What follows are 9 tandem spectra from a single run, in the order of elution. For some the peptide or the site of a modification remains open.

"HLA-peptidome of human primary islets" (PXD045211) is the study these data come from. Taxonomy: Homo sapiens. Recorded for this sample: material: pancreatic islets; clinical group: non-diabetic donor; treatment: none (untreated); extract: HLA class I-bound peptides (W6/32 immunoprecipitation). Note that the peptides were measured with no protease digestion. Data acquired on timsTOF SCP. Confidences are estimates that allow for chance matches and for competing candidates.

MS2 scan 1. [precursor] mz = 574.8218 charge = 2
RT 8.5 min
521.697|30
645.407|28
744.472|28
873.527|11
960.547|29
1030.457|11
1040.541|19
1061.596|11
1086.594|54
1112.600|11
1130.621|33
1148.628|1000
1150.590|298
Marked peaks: {"y5": 645.407, "y6": 744.472, "y7": 873.527, "y8": 960.547, "y9": 1061.596, "precursor": 1148.628}
Hits: {"STSEVITRQK": 0.90}
Molecular formula: C47H85N15O18
Calculated mass: 1147.6197 Da
Explained intensity: 71%
Source protein: CUB and zona pellucida-like domain-containing protein 1 (CUZD1, Q86UP6)
Order not fixed by the main ion series: I6-K10

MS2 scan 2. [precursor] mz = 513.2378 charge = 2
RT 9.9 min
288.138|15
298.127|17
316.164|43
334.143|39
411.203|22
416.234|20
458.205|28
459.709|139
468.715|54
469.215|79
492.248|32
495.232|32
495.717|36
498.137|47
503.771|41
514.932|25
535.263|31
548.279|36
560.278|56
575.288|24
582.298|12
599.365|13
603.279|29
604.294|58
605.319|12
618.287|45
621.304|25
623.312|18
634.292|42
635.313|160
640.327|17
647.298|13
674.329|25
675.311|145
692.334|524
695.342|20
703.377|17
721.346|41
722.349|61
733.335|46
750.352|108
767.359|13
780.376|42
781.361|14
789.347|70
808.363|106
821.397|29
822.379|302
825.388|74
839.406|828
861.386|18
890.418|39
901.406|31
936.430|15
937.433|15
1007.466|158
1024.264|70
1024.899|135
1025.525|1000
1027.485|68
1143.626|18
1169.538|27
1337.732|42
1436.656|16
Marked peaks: {"y5": 548.279, "y6": 635.313, "y7": 692.334, "y8": 839.406, "b3": 334.143, "b6": 634.292, "b7": 721.346, "b8": 808.363, "b9": 936.430, "b9^2+": 468.715, "y6-17": 618.287, "y7-18": 674.329, "y7-17": 675.311, "y8-18": 821.397, "y8-17": 822.379, "y8-18^2+": 411.203, "b9-18^2+": 459.709, "a8": 780.376, "b9 M+1": 937.433}
Hits: {"GEFGSRSSQA": 0.99}
Molecular formula: C41H64N14O17
Calculated mass: 1024.4574 Da
Explained intensity: 49%
Source protein: General transcription and DNA repair factor IIH helicase/translocase subunit XPB (ERCC3, P19447)
Order not fixed by the main ion series: G1-E2

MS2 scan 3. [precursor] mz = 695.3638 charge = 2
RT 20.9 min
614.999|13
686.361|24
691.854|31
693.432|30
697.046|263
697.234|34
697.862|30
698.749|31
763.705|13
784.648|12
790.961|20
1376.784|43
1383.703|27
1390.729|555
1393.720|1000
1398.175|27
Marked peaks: no ion series assigned
Hits: not identified

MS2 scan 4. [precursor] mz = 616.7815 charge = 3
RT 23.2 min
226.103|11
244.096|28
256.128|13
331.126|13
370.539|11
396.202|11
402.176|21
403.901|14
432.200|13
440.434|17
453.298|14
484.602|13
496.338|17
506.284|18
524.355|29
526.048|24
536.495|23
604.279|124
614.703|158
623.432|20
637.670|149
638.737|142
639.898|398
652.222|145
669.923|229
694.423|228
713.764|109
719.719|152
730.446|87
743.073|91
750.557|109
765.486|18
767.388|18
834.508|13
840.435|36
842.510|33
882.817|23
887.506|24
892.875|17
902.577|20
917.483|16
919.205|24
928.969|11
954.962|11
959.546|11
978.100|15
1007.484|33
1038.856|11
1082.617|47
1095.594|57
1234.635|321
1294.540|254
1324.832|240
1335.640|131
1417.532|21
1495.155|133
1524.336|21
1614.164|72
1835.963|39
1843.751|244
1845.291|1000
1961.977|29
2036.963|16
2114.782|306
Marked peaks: no ion series assigned
Hits: no reliable match

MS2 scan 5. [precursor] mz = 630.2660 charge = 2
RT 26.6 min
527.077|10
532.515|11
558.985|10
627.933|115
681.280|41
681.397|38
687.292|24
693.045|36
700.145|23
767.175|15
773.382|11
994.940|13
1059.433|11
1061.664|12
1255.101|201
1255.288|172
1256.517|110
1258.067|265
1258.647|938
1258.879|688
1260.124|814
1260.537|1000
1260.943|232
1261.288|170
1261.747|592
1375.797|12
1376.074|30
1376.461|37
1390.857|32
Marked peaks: no ion series assigned
Hits: no reliable match

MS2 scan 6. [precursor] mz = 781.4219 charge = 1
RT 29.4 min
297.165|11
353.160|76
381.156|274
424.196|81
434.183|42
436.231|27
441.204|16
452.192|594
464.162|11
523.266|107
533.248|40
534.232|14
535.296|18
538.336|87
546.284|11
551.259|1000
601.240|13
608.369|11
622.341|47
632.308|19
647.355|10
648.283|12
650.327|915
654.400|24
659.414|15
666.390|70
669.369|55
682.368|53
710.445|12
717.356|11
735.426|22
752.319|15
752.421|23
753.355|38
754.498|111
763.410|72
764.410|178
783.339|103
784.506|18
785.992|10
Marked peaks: {"y5": 538.336, "y7": 666.390, "b4": 381.156, "b5": 452.192, "b6": 551.259, "b7": 650.327, "b5-18": 434.183, "b6-18": 533.248, "b7-18": 632.308, "a4": 353.160, "a5": 424.196, "a6": 523.266, "a7": 622.341, "precursor-18": 763.410}
Hits: {"DGAHAVVI": 0.95}
Molecular formula: C34H56N10O11
Calculated mass: 780.4130 Da
Explained intensity: 80%
Source protein: UDP-glucose 6-dehydrogenase (UGDH, O60701)
Order not fixed by the main ion series: G2-A3

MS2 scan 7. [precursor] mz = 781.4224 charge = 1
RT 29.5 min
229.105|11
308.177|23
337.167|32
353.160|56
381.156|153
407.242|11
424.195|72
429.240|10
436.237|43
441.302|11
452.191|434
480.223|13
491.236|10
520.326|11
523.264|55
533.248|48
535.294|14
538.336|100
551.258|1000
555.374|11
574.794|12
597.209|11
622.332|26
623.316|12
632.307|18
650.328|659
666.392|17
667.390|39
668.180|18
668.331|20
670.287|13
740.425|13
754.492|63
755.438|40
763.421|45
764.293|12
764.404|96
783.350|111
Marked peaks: {"y5": 538.336, "y7": 666.392, "b4": 381.156, "b5": 452.191, "b6": 551.258, "b7": 650.328, "b6-18": 533.248, "a4": 353.160, "a5": 424.195, "a6": 523.264, "a7": 622.332, "precursor-18": 763.421, "precursor-17": 764.404, "int. HAV": 308.177, "int. GAHA": 337.167, "int. HAVV": 407.242}
Hits: {"DGAHAVVI": 0.95}
Molecular formula: C34H56N10O11
Calculated mass: 780.4130 Da
Explained intensity: 85%
Source protein: UDP-glucose 6-dehydrogenase (UGDH, O60701)
Order not fixed by the main ion series: G2-A3

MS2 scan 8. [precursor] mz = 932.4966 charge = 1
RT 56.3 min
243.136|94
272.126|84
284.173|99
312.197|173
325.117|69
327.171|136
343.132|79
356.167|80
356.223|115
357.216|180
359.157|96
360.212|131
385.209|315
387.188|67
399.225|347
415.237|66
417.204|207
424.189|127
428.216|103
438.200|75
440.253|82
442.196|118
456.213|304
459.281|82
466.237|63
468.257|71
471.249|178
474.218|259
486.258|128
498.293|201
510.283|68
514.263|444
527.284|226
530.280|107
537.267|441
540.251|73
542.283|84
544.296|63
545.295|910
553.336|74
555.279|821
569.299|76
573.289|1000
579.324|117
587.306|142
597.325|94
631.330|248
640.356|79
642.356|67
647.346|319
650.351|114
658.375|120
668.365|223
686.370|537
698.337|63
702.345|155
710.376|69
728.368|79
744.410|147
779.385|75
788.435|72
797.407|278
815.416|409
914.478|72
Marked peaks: {"y3": 360.212, "y4": 459.281, "y6": 631.330, "y7": 744.410, "b4": 417.204, "b5": 474.218, "b6": 573.289, "b7": 686.370, "b8": 815.416, "y5-18": 498.293, "b5-18": 456.213, "b6-18": 555.279, "b7-18": 668.365, "b8-18": 797.407, "a6": 545.295, "a7": 658.375, "precursor-18": 914.478, "int. LE": 243.136, "int. DGV": 272.126, "int. LDGV": 385.209, "int. TLDG": 387.188, "int. GVLE": 399.225}
Hits: {"STLDGVLEV": 0.95}
Molecular formula: C40H69N9O16
Calculated mass: 931.4862 Da
Explained intensity: 57%
Source protein: Zinc transporter 6 (SLC30A6, Q6NXT4)
Order not fixed by the main ion series: S1-T2

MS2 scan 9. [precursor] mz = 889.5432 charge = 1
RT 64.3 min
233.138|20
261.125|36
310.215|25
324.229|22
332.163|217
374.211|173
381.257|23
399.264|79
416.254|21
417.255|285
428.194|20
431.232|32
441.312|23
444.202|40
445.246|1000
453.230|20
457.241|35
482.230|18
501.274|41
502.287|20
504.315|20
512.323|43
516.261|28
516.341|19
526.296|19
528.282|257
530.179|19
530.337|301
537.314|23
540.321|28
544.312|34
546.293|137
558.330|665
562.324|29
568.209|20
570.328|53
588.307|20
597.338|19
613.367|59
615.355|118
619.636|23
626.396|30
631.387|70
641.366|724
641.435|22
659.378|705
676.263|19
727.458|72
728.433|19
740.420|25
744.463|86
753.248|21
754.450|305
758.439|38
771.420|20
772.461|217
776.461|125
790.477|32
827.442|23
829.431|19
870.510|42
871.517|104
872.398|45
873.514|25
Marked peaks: {"y5": 516.341, "y7": 776.461, "b3": 374.211, "b4": 445.246, "b5": 558.330, "b6": 659.378, "b7": 772.461, "b5-18": 540.321, "b6-18": 641.366, "b7-18": 754.450, "a4": 417.255, "a5": 530.337, "a6": 631.387, "a7": 744.463, "int. PY": 261.125, "int. PYA": 332.163, "int. AITI": 399.264, "int. PYAIT": 546.293}
Hits: {"LPYAITIV": 0.95}
Molecular formula: C44H72N8O11
Calculated mass: 888.5321 Da
Explained intensity: 75%
Source protein: Probable ATP-dependent RNA helicase DHX37 (DHX37, Q8IY37)
Order not fixed by the main ion series: P2-Y3